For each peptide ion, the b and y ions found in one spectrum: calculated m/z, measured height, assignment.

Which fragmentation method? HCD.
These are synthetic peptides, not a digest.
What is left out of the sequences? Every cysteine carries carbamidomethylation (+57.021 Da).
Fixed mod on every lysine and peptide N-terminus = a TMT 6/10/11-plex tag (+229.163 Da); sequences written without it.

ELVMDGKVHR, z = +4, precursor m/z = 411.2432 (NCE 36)
156.593 1 y2 2+
175.119 21 y1
275.847 2 y5 3+
312.178 5 y2
314.189 1 y6 3+
359.213 64 b1
384.756 2 y4 2+
413.266 59 y5 2+
470.780 67 y6 2+
472.297 100 b2
536.300 61 y7 2+
571.365 38 b3
585.834 3 y8 2+
616.360 2 b7 2+
702.406 2 b4

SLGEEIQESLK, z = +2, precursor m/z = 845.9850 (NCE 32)
317.202 68 b1
376.276 100 y1
430.286 46 b2
487.308 23 b3
489.360 35 y2
576.392 79 y3
616.350 55 b4
705.434 43 y4
745.393 92 b5
833.493 60 y5
858.477 57 b6
946.577 44 y6
986.536 43 b7
1075.620 33 y7
1115.578 48 b8
1202.610 31 b9
1204.662 13 y8
1261.684 47 y9
1315.694 20 b10
1374.768 24 y10

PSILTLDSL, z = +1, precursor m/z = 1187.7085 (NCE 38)
327.223 3 b1
414.255 100 b2
527.339 81 b3
640.423 68 b4
741.471 36 b5
854.555 6 b6
969.582 28 b7
1056.614 3 b8

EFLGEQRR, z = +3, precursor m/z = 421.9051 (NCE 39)
166.114 3 y2 2+
175.119 67 y1
230.143 100 y3 2+
294.664 2 y4 2+
323.175 8 y5 2+
331.220 20 y2
359.213 96 b1
379.717 9 y6 2+
453.251 31 y7 2+
459.279 4 y3
506.281 91 b2
545.298 7 b7 2+
588.321 1 y4
619.365 11 b3
645.343 5 y5
676.387 15 b4
758.427 1 y6
805.429 9 b5
905.495 1 y7
933.488 2 b6

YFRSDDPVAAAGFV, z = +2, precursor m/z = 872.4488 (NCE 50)
118.086 8 y1
265.155 16 y2
393.234 100 b1
540.302 50 b2
555.775 28 b7 2+
605.309 16 b8 2+
640.827 4 b9 2+
696.403 8 b3
783.435 6 b4
898.462 34 b5
1013.489 46 b6

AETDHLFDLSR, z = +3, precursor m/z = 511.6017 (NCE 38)
175.119 21 y1
262.151 5 y2
301.207 7 b1
375.235 53 y3
392.195 56 b5 2+
430.250 11 b2
444.240 4 y7 2+
448.737 4 b6 2+
490.262 18 y4
531.298 6 b3
579.785 5 b8 2+
637.330 52 y5
646.325 100 b4
750.414 21 y6
783.383 7 b5
887.473 2 y7

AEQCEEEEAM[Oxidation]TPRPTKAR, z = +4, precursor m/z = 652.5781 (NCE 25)
558.308 50 b3
687.398 50 y10 2+
751.919 100 y11 2+
816.440 100 y12 2+
847.382 50 b5
880.962 100 y13 2+

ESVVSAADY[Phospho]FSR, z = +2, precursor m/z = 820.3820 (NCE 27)
175.119 21 y1
262.151 6 y2
359.213 58 b1
409.219 8 y3
446.245 22 b2
545.313 49 b3
644.382 65 b4
652.249 100 y4
731.414 20 b5
767.276 12 y5
802.451 21 b6
838.313 23 y6
873.488 15 b7
909.350 12 y7
988.515 77 b8
996.382 49 y8
1095.451 34 y9
1194.519 10 y10
1231.545 10 b9
1281.551 27 y11